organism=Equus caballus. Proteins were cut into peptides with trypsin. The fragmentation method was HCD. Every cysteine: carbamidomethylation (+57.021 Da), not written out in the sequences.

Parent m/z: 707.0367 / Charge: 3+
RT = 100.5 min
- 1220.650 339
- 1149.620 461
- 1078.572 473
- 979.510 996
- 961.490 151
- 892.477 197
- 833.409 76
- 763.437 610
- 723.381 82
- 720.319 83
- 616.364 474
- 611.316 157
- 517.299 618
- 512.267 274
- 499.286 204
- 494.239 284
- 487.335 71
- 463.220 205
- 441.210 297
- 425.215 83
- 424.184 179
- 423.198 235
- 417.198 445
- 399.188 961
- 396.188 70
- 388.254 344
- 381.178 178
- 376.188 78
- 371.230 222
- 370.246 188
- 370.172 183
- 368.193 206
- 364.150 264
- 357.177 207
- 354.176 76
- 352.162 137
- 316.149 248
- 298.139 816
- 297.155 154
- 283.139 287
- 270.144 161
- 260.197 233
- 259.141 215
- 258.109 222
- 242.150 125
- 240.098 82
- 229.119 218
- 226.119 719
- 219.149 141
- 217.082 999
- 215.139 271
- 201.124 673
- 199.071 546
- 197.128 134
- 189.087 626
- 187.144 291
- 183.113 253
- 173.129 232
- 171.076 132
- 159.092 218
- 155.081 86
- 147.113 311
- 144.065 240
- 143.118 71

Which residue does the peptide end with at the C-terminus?
It is lysine (K).

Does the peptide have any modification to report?
No.

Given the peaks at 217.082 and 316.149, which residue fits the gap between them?
The residue mass of valine (V) is 99.068, which matches the gap of 99.067.

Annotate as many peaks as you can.
ion	m/z
y1	147.113
int. GP	155.081
int. TV-28	173.129
int. TV-18	183.113
int. TI-28	187.144
a2	189.087
int. TI-18	197.128
b2-18	199.071
int. TV	201.124
int. TI	215.139
b2	217.082
int. PQ	226.119
int. VE	229.119
int. EQ-18	240.098
int. QL	242.150
int. EQ	258.109
y2	260.197
int. GPQ	283.139
int. PQA	297.155
b3-18	298.139
b3	316.149
int. GPQA	354.176
int. VEQ	357.177
int. SEF	364.150
int. PQAA	368.193
int. SGPQ	370.172
y3-18	370.246
y3-17	371.230
int. EFV	376.188
y3	388.254
b4-18	399.188
b4	417.198
int. VSEF	463.220
y4-18	499.286
b5-18	512.267
y4	517.299
y5	616.364
y13^2	723.381
y6	763.437
y7	892.477
y8-18	961.490
y8	979.510
y9	1078.572
y10	1149.620
y11	1220.650

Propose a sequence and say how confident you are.
  DTVTISGPQAAVSEFVEQLK | 0.99

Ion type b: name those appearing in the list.
b2, b3 and b4.

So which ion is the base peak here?
Peak m/z 217.082 -> b2: the first 2 residues (DT), charge 1+.